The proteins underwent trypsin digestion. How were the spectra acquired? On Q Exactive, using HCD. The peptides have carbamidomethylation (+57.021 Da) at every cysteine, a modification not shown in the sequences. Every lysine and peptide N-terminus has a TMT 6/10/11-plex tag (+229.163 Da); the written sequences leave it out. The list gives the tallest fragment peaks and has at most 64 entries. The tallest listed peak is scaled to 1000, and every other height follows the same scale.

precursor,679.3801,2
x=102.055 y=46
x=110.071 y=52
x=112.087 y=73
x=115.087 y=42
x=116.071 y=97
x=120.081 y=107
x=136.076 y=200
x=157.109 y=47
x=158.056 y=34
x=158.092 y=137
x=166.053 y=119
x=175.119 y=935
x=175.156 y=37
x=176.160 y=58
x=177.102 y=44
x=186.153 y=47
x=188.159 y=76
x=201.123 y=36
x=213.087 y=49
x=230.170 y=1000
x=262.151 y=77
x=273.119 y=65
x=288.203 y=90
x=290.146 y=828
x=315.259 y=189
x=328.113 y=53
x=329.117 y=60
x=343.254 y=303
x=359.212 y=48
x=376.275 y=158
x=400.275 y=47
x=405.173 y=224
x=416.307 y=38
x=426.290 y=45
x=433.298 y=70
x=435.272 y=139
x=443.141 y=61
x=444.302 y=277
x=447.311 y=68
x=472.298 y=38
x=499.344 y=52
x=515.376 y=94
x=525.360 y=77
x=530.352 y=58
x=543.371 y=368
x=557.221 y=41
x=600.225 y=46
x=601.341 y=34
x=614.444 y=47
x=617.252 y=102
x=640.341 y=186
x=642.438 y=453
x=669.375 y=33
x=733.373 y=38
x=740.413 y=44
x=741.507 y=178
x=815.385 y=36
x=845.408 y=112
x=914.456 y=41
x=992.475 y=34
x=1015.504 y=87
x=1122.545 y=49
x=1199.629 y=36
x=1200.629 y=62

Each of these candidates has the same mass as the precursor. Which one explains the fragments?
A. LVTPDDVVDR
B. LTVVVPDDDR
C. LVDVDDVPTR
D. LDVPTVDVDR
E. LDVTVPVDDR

B, peptide LTVVVPDDDR. b and y ions matched: 6 for A, 12 for B, 3 for C, 4 for D and 5 for E.

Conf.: very strong, 99%
Assignments: 112.087: imm R-NH3; 157.109: y1-H2O; 158.092: y1-NH3; 175.119: y1; 201.123: int(TV); 213.087: int(PD); 230.170: intact tag; 273.119: y2-NH3; 290.146: y2; 315.259: a1; 328.113: int(PDD); 343.254: b1; 405.173: y3; 416.307: a2; 426.290: b2-H2O; 443.141: int(PDDD); 444.302: b2; 515.376: a3; 525.360: b3-H2O; 543.371: b3; 600.225: y5-NH3; 614.444: a4; 617.252: y5; 642.438: b4; 741.507: b5; 815.385: y7; 914.456: y8; 1015.504: y9